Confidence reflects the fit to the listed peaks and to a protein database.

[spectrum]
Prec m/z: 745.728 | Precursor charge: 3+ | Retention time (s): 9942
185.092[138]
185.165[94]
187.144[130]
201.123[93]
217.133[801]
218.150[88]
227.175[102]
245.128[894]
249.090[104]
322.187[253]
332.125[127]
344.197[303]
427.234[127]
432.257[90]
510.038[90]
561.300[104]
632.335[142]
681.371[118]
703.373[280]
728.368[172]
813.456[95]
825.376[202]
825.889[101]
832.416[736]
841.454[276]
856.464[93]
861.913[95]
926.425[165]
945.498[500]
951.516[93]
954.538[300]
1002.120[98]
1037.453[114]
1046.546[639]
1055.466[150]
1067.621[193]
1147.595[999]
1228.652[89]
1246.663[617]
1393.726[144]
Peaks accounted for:
- 954.54: b10
- 841.45: b9
- 322.19: y2
- 825.38: y7
- 1067.62: b11
- 728.37: b8
- 926.43: y8
- 1055.47: y9
- 1037.45: y9-H2O
- 813.46: a9
Interpretation: RTGIGADGLILLETSETADFR
Reliability: very likely, 90%
PTMs: none
Chemical formula: C96H159N27O34
Theoretical neutral mass: 2234.1543 Da
Bonds covered: 8 of 20
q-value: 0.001
Protein: Diaminopimelate epimerase (dapF, Q8KAX9)
Residues: 32-52
Taxon: Chlorobaculum tepidum
Order not shown by the fragments: R1-G8, S15-D19, F20-R21

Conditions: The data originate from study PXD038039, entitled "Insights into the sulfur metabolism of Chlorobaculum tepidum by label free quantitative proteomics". The sample was prepared from Chlorobaculum tepidum TLS. Proteins were proteolysed with trypsin. The fragmentation method was HCD.